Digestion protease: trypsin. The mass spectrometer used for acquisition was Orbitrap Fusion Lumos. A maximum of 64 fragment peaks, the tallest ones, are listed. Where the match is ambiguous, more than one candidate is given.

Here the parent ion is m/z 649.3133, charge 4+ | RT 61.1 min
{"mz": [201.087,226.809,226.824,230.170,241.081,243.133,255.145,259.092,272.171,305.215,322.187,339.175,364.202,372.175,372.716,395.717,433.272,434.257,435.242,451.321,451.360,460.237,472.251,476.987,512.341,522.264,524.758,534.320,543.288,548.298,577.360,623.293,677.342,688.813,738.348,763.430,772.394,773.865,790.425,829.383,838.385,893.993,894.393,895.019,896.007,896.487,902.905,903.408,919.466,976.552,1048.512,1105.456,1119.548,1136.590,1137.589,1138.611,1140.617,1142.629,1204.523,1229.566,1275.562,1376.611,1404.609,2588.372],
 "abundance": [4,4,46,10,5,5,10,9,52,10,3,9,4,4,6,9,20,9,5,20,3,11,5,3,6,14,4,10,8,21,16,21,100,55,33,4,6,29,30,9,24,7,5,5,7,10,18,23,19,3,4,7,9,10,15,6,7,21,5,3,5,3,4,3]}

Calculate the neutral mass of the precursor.
2593.224 Da, which is the difference m/z − 1.00728 multiplied by 4.

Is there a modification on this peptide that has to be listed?
Yes. To be listed: a TMTpro tag on the N-terminus.

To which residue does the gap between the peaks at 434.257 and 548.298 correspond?
The two peaks differ by 114.041; this matches asparagine (N), residue mass 114.043.

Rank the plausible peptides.
[+304.2071]-ENELEEAVMSDRDTGAAAEPR (very strong, 99%)

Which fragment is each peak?
201.087 → int EA
241.081 → int EE-H2O
243.133 → int EL
255.145 → y(2)-NH3
259.092 → int EE
272.171 → y(2)
305.215 → cleaved tag
372.175 → int ELE
434.257 → b(1)
472.251 → y(4)
522.264 → y(10)^2
543.288 → y(5)
548.298 → b(2)
623.293 → y(12)^2
677.342 → b(3)
688.813 → y(13)^2
738.348 → y(14)^2
772.394 → y(8)
773.865 → y(15)^2
790.425 → b(4)
829.383 → y(16)-H2O^2
838.385 → y(16)^2
894.393 → y(17)-NH3^2
902.905 → y(17)^2
903.408 → b(13)-NH3^2
919.466 → b(5)
1048.512 → b(6)
1119.548 → b(7)
1376.611 → y(13)

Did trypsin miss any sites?
1 found, after R12.

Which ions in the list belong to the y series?
y2, y4, y5, y8, y10, y12, y13, y14, y15, y16 and y17.